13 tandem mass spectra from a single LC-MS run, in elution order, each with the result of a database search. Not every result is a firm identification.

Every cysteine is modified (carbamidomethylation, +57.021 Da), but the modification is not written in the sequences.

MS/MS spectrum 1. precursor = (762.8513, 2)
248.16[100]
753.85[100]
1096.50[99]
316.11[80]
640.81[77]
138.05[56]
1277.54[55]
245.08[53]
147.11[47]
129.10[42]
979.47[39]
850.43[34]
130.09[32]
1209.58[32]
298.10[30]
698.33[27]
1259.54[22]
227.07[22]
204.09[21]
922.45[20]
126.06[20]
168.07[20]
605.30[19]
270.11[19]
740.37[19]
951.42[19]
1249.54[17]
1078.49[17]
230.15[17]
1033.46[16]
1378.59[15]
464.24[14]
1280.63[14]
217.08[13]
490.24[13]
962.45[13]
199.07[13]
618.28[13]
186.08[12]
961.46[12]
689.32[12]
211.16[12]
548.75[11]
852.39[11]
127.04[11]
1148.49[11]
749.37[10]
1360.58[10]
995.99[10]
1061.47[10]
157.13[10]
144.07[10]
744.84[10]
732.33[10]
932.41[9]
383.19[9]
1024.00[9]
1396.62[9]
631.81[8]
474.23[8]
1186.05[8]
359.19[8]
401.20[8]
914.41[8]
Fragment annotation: 129.10 [y(1)-H2O] | 130.09 [y(1)-NH3] | 147.11 [y(1)] | 217.08 [a(2)] | 227.07 [b(2)-H2O] | 230.15 [y(2)-H2O] | 245.08 [b(2)] | 248.16 [y(2)] | 298.10 [b(3)-H2O] | 316.11 [b(3)] | 359.19 [y(3)-H2O] | 464.24 [y(4)] | 474.23 [internal-TRES] | 490.24 [y(8)^2] | 749.37 [y(6)] | 850.43 [y(7)] | 961.46 [y(8)-H2O] | 962.45 [y(8)-NH3] | 979.47 [y(8)]
Hits: {"EDALN[Deamidated]ETRESETK isolated at M+2": 0.90}
Modifications: deamidation on N5
Molecular formula: C60H99N17O29
Cleavages seen: 8 of 12
Source protein: Clusterin (CLU, P10909)

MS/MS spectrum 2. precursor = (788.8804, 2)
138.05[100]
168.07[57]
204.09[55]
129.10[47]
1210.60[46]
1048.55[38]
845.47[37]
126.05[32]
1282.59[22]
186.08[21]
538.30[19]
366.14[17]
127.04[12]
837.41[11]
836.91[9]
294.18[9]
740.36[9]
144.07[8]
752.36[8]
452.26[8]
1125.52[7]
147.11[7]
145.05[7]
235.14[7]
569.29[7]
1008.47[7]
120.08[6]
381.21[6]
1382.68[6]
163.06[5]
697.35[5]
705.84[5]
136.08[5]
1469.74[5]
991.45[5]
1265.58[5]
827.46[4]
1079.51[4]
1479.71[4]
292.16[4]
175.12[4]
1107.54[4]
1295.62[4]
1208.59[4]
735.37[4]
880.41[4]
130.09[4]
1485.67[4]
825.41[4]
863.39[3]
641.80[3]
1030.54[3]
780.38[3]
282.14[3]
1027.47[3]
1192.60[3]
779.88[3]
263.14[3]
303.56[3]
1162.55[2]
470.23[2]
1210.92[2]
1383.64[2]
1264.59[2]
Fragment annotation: 120.08 [Imm-F] | 129.10 [y(1)-H2O] | 130.09 [y(1)-NH3] | 147.11 [y(1)] | 282.14 [b(3)] | 294.18 [y(2)] | 381.21 [y(3)] | 470.23 [b(5)] | 569.29 [b(6)] | 697.35 [b(7)] | 740.36 [y(14)^2] | 752.36 [y(7)] | 779.88 [prec-H2O^2] | 780.38 [prec-NH3^2] | 825.41 [b(8)] | 863.39 [y(8)-NH3] | 880.41 [y(8)] | 991.45 [y(9)-NH3] | 1008.47 [y(9)] | 1107.54 [y(10)] | 1125.52 [b(11)] | 1208.59 [y(11)] | 1265.58 [b(13)-H2O] | 1295.62 [y(12)] | 1479.71 [y(14)]
Hits: {"PPSSTVQQGQDASFK": 0.99}
Modifications: none
Molecular formula: C67H105N19O25
Cleavages seen: 11 of 14
Source protein: Basement membrane-specific heparan sulfate proteoglycan core protein (HSPG2, P98160)

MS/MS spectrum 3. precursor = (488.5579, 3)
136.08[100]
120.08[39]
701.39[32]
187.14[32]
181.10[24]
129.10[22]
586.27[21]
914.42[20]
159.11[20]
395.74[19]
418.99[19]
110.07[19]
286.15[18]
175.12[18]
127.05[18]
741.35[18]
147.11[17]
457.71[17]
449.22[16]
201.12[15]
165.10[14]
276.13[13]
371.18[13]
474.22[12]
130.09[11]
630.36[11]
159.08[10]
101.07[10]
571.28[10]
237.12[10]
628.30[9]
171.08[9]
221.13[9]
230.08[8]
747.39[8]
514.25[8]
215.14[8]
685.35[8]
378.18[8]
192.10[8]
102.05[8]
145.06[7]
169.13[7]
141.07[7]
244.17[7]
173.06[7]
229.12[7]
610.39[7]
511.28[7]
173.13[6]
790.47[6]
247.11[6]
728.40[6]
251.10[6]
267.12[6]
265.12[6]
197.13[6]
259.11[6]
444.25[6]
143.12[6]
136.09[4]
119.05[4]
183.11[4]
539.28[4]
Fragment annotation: 110.07 [Imm-H] | 129.10 [y(1)-H2O] | 130.09 [y(1)-NH3] | 136.08 [Imm-Y] | 145.06 [a(2)] | 147.11 [y(1)] | 173.06 [b(2)] | 201.12 [y(2)-NH3] | 378.18 [y(3)] | 449.22 [y(4)] | 457.71 [y(8)^2] | 514.25 [y(9)^2] | 586.27 [y(5)] | 685.35 [y(6)] | 914.42 [y(8)]
Hits: {"GDYTLN[Deamidated]NVHACAK": 0.55, "GDYTLNN[Deamidated]VHACAK": 0.40}
Source protein: Complement component C8 beta chain (C8B, P07358)

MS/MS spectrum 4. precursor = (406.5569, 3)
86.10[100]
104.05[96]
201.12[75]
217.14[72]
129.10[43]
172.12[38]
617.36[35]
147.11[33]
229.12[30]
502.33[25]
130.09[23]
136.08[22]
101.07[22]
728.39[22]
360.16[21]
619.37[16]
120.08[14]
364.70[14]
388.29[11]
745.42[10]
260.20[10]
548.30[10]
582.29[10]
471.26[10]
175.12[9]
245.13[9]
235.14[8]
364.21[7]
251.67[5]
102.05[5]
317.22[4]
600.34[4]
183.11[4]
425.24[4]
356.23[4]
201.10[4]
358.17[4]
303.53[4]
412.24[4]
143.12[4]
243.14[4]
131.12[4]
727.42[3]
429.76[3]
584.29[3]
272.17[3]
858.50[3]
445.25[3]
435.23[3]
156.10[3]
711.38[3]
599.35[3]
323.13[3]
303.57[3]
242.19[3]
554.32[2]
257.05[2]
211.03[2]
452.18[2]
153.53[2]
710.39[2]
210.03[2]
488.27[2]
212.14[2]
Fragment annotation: 86.10 [Imm-L/I] | 101.07 [Imm-Q] | 104.05 [Imm-M] | 129.10 [y(1)-H2O] | 130.09 [y(1)-NH3] | 147.11 [y(1)] | 201.12 [internal-LD-CO] | 217.14 [a(2)] | 229.12 [internal-LD] | 242.19 [y(2)-H2O] | 243.14 [internal-NK] | 245.13 [b(2)] | 251.67 [y(4)^2] | 260.20 [y(2)] | 356.23 [internal-NKI] | 358.17 [internal-N[Deamidated]NK] | 360.16 [b(3)] | 364.70 [y(6)-NH3^2] | 388.29 [y(3)] | 429.76 [y(7)^2] | 471.26 [internal-N[Deamidated]NKI] | 502.33 [y(4)] | 617.36 [y(5)] | 728.39 [y(6)-NH3] | 745.42 [y(6)] | 858.50 [y(7)]
Hits: {"MLDLQN[Deamidated]NKIK": 0.98}
Modifications: deamidation on N6
Molecular formula: C52H92N14O17S
Cleavages seen: 8 of 9
Source protein: Asporin (ASPN, Q9BXN1)

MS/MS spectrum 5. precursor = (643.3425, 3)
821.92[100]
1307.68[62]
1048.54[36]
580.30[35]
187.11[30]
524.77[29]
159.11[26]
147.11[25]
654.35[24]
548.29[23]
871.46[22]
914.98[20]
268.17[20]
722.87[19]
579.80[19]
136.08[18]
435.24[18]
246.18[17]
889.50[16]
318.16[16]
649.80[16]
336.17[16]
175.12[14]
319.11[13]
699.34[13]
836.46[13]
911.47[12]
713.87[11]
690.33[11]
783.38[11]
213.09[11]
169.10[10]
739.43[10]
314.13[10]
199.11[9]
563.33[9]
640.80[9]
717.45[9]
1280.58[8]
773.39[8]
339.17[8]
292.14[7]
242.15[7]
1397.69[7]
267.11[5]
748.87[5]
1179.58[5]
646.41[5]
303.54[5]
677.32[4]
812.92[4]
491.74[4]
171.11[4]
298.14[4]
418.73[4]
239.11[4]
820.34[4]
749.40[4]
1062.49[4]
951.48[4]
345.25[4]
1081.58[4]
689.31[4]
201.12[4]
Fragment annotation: 147.11 [y(1)] | 159.11 [a(2)] | 169.10 [b(2)-H2O] | 171.11 [internal-AV] | 187.11 [b(2)] | 199.11 [internal-PT] | 201.12 [internal-SL] | 239.11 [internal-TH] | 246.18 [y(2)] | 268.17 [b(3)-H2O] | 318.16 [internal-PTH-H2O] | 336.17 [internal-PTH] | 345.25 [y(3)] | 435.24 [internal-VPTH] | 548.29 [y(16)^3] | 646.41 [y(6)] | 654.35 [y(13)^2] | 713.87 [y(14)-H2O^2] | 717.45 [y(7)] | 722.87 [y(14)^2] | 773.39 [y(15)^2] | 783.38 [b(16)-H2O^2] | 812.92 [y(16)-H2O^2] | 821.92 [y(16)^2] | 871.46 [y(17)^2] | 889.50 [y(9)] | 914.98 [y(18)^2] | 1307.68 [y(13)]
Hits: {"VSVPTHPEAVGDASLTVVK with a sodium ion in place of a proton (+21.982 Da) (unlocalised)": 0.90}
Source protein: Versican core protein (VCAN, P13611)

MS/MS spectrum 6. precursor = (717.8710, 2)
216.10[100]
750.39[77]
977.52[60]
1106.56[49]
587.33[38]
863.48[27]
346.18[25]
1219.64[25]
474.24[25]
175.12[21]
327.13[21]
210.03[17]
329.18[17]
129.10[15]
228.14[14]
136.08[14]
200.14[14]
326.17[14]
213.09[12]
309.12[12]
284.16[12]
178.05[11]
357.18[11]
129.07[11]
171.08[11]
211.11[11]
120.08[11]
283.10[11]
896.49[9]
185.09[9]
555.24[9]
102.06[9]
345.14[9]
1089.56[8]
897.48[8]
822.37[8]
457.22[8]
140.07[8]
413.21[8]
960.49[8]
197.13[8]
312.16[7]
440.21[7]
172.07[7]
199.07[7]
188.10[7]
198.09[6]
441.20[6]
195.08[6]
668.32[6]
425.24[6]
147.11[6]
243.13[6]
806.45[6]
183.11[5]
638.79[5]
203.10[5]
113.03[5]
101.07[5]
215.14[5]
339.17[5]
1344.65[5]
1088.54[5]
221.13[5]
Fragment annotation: 101.07 [Imm-Q] | 102.06 [Imm-E] | 136.08 [Imm-Y] | 172.07 [internal-GN] | 175.12 [y(1)] | 188.10 [a(2)] | 198.09 [b(2)-H2O] | 199.07 [b(2)-NH3] | 200.14 [internal-NL-CO] | 215.14 [internal-LE-CO] | 216.10 [b(2)] | 228.14 [internal-NL] | 243.13 [internal-LE] | 312.16 [b(3)-NH3] | 329.18 [b(3)] | 339.17 [internal-NLE-H2O] | 346.18 [y(3)] | 357.18 [internal-NLE] | 440.21 [b(4)-H2O] | 441.20 [b(4)-NH3] | 457.22 [y(4)-NH3] | 474.24 [y(4)] | 555.24 [b(5)-NH3] | 587.33 [y(5)] | 668.32 [b(6)-NH3] | 750.39 [y(6)] | 863.48 [y(7)] | 960.49 [y(8)-NH3] | 977.52 [y(8)] | 1089.56 [b(9)] | 1106.56 [y(9)] | 1219.64 [y(10)]
Hits: {"TNLENLYLQGNR": 0.99}
Modifications: none
Molecular formula: C61H99N19O21
Cleavages seen: 9 of 11
Source protein: Fibromodulin (FMOD, Q06828)

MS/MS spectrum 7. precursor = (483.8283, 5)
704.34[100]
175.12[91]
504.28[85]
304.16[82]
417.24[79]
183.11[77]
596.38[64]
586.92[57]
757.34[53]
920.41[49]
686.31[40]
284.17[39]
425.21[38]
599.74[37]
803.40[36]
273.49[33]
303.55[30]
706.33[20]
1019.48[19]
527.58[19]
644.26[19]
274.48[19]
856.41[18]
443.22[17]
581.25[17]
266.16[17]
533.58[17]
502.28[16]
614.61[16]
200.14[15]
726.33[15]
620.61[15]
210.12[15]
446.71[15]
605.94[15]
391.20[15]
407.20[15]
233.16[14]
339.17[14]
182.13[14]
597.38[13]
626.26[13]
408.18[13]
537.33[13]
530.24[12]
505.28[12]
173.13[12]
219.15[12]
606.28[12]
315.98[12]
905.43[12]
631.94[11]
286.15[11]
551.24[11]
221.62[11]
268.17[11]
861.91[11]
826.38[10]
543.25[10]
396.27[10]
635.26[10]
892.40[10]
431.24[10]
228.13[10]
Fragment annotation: 175.12 [y(1)] | 200.14 [a(2)] | 210.12 [b(2)-H2O] | 228.13 [b(2)] | 286.15 [y(2)-H2O] | 304.16 [y(2)] | 339.17 [b(3)-NH3] | 417.24 [y(3)] | 425.21 [b(4)-H2O] | 443.22 [b(4)] | 504.28 [y(4)] | 533.58 [y(14)^3] | 586.92 [y(15)^3] | 620.61 [y(16)^3] | 826.38 [b(15)-NH3^2] | 905.43 [y(8)]
Hits: {"QVQSLTCEVDALKGTNESLER with a calcium ion in place of two protons (+37.947 Da); the site is not settled": 0.90}
Source protein: Vimentin (VIM, P08670)

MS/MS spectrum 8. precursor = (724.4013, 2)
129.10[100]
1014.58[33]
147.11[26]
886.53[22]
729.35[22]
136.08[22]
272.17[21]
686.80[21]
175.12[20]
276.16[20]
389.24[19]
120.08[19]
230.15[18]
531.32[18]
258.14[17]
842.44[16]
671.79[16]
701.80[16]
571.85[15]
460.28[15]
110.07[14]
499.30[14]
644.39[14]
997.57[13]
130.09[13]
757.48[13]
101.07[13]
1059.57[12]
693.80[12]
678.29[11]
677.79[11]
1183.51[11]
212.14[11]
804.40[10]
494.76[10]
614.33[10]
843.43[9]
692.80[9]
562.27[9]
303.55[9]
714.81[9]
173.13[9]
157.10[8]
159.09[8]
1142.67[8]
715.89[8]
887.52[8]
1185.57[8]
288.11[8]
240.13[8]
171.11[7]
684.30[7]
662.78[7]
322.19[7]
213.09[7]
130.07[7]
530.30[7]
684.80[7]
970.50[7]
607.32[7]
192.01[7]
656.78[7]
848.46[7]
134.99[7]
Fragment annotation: 101.07 [Imm-Q] | 129.10 [y(1)-H2O] | 130.09 [y(1)-NH3] | 147.11 [y(1)] | 258.14 [y(2)-H2O] | 276.16 [y(2)] | 389.24 [y(3)] | 460.28 [y(4)] | 531.32 [y(5)] | 571.85 [y(10)^2] | 644.39 [y(6)] | 757.48 [y(7)] | 886.53 [y(8)] | 997.57 [y(9)-NH3] | 1014.58 [y(9)] | 1142.67 [y(10)]
Hits: {"N[Deamidated]STKQEILAALEK isolated at M+2": 0.90}
Modifications: deamidation on N1
Molecular formula: C62H108N16O23
Cleavages seen: 10 of 12
Source protein: Prosaposin (PSAP, P07602)

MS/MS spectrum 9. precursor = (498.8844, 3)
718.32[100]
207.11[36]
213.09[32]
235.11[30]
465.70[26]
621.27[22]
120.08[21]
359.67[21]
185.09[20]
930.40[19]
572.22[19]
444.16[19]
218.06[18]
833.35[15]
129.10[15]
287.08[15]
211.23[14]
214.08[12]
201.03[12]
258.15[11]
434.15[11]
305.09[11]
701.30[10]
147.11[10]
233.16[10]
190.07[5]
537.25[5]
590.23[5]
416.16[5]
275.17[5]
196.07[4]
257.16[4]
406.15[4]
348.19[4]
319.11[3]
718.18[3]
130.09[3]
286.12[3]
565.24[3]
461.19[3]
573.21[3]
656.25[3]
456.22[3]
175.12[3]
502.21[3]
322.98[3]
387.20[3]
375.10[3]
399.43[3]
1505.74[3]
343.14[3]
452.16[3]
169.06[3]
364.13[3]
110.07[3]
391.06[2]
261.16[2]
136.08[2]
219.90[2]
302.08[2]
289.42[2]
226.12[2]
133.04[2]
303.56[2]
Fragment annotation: no ion series assigned
Hits: not identified

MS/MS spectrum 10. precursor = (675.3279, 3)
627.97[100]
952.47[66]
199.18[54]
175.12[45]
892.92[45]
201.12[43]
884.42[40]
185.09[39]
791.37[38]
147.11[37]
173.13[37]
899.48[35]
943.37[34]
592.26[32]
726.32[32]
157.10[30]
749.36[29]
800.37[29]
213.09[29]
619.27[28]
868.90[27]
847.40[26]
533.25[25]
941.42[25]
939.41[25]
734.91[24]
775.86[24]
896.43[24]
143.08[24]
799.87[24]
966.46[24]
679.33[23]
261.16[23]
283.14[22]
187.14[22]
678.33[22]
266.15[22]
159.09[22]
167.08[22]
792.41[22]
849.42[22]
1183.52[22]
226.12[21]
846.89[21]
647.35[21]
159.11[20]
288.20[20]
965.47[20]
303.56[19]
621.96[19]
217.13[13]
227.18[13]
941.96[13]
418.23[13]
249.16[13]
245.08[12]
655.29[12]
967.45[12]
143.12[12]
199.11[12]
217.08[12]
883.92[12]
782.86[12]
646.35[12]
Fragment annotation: 143.08 [b(2)] | 147.11 [y(1)] | 261.16 [y(2)] | 619.27 [y(11)^2] | 627.97 [y(17)^3] | 791.37 [y(14)-NH3^2] | 799.87 [y(14)^2] | 800.37 [y(14)^2+i] | 849.42 [y(15)^2] | 883.92 [y(16)-H2O^2] | 892.92 [y(16)^2]
Hits: {"AAPSVTLFPPSSEELQANK with a calcium ion in place of two protons (+37.947 Da) (unlocalised)": 0.40}

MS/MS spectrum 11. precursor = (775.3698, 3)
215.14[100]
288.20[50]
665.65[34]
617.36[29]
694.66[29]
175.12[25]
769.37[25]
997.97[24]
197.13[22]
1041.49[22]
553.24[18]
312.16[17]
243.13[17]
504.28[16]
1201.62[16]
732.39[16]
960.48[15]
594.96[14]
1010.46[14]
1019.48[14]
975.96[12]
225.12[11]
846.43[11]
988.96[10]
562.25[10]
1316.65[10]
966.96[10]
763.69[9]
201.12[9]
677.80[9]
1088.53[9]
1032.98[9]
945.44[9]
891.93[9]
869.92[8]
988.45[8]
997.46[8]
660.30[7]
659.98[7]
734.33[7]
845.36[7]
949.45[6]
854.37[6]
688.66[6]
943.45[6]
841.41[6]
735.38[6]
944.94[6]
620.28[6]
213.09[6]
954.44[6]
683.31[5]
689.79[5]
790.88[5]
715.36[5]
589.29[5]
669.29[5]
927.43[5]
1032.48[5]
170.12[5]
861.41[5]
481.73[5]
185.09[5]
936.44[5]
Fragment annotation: 175.12 [y(1)] | 185.09 [internal-SP] | 201.12 [internal-IS] | 213.09 [internal-PD] | 215.14 [a(2)] | 225.12 [b(2)-H2O] | 243.13 [b(2)] | 288.20 [y(2)] | 312.16 [b(3)-H2O] | 504.28 [y(4)] | 617.36 [y(5)] | 665.65 [y(17)^3] | 669.29 [y(11)-NH3^2] | 677.80 [y(11)^2] | 694.66 [y(18)^3] | 715.36 [y(6)-NH3] | 732.39 [y(6)] | 769.37 [prec-H2O^3] | 790.88 [y(13)^2] | 841.41 [y(14)^2] | 846.43 [y(7)] | 891.93 [y(15)^2] | 943.45 [y(8)-NH3] | 949.45 [y(16)^2] | 960.48 [y(8)] | 988.96 [y(17)-H2O^2] | 997.97 [y(17)^2] | 1032.48 [y(18)-H2O^2] | 1032.98 [y(18)-NH3^2] | 1041.49 [y(18)^2] | 1088.53 [y(9)] | 1201.62 [y(10)]
Hits: {"EISPDTTLLDLQNNDISELR with a calcium ion in place of two protons (+37.947 Da); the site is not settled": 0.90}
Source protein: Biglycan (BGN, P21810)

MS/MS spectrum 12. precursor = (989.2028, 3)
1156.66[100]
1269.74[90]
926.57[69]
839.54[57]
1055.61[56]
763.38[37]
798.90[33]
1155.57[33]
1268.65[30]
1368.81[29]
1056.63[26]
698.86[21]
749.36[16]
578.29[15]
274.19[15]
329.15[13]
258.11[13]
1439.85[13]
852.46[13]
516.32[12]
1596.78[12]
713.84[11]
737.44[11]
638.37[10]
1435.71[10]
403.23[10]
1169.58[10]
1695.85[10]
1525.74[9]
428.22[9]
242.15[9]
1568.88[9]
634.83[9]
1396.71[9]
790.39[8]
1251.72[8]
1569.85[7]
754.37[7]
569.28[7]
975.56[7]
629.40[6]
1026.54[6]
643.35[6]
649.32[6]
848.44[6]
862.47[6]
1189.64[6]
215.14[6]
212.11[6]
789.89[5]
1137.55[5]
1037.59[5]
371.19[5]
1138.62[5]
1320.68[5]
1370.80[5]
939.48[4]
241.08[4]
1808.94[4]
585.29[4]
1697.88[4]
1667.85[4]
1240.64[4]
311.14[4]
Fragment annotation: 215.14 [internal-LT] | 242.15 [internal-LQ] | 258.11 [internal-QE] | 274.19 [y(2)] | 311.14 [internal-QEA-H2O] | 329.15 [internal-QEA] | 371.19 [internal-ELQ] | 403.23 [y(3)] | 428.22 [b(4)] | 516.32 [y(4)] | 569.28 [b(11)-H2O^2] | 578.29 [b(11)^2] | 629.40 [y(5)] | 634.83 [b(12)^2] | 638.37 [b(6)] | 698.86 [b(13)^2] | 737.44 [b(7)] | 754.37 [b(14)-H2O^2] | 763.38 [b(14)^2] | 789.89 [b(15)-H2O^2] | 790.39 [b(15)-NH3^2] | 798.90 [b(15)^2] | 839.54 [y(7)] | 848.44 [b(16)^2] | 852.46 [b(8)] | 926.57 [y(8)] | 939.48 [b(9)] | 1037.59 [y(9)-H2O] | 1055.61 [y(9)] | 1137.55 [b(11)-H2O] | 1155.57 [b(11)] | 1156.66 [y(10)] | 1251.72 [y(11)-H2O] | 1268.65 [b(12)] | 1269.74 [y(11)] | 1368.81 [y(12)] | 1396.71 [b(13)] | 1439.85 [y(13)] | 1525.74 [b(14)] | 1568.88 [y(14)] | 1596.78 [b(15)] | 1667.85 [a(16)] | 1695.85 [b(16)] | 1808.94 [b(17)]
Hits: {"VN[Deamidated]GRPLVDSSELQEAVLTESPLLLEVR isolated at M+1": 0.90}
Modifications: deamidation on N2
Molecular formula: C129H218N34O45
Cleavages seen: 19 of 26
Source protein: Serine protease HTRA3 (HTRA3, P83110)

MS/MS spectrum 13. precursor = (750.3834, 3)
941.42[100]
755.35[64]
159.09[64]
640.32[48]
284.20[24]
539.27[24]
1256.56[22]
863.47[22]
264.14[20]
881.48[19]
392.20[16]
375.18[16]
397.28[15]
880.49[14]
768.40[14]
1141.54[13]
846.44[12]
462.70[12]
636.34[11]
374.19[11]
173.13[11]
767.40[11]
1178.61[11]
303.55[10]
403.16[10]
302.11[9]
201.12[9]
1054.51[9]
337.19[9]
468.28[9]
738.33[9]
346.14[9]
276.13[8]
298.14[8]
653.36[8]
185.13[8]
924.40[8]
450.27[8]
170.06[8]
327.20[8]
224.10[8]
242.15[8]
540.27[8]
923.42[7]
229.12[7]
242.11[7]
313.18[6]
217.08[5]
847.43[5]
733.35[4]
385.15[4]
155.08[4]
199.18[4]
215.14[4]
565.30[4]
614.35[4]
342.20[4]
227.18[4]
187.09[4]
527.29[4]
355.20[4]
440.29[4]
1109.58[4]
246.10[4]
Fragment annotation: 155.08 [b(2)] | 159.09 [Imm-W] | 187.09 [y(3)-NH3^2] | 224.10 [b(3)-H2O] | 242.11 [b(3)] | 327.20 [a(4)] | 337.19 [b(4)-H2O] | 342.20 [internal-LLD] | 355.20 [b(4)] | 385.15 [internal-WDT-H2O] | 403.16 [internal-WDT] | 440.29 [a(5)] | 450.27 [b(5)-H2O] | 468.28 [b(5)] | 565.30 [b(6)-NH3] | 636.34 [b(7)-NH3] | 653.36 [b(7)] | 767.40 [b(8)] | 768.40 [b(8)+i] | 863.47 [b(9)-NH3] | 880.49 [b(9)] | 1178.61 [b(12)-NH3]
Hits: {"GPSLLNANLLDSLWDTFQN[Deamidated]K isolated at M+2": 0.45, "GPSLLNAN[Deamidated]LLDSLWDTFQNK isolated at M+2": 0.15, "GPSLLNANLLDSLWDTFQ[Deamidated]NK isolated at M+2": 0.10}

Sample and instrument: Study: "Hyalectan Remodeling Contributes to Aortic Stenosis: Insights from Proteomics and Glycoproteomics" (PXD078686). The biological material was derived from Homo sapiens. The sample: material: aortic valve leaflet; extract: 4 M guanidine hydrochloride extract (core matrisome), deglycosylated. The digesting enzyme was trypsin. Fragmentation by HCD; spectra measured on Q Exactive HF.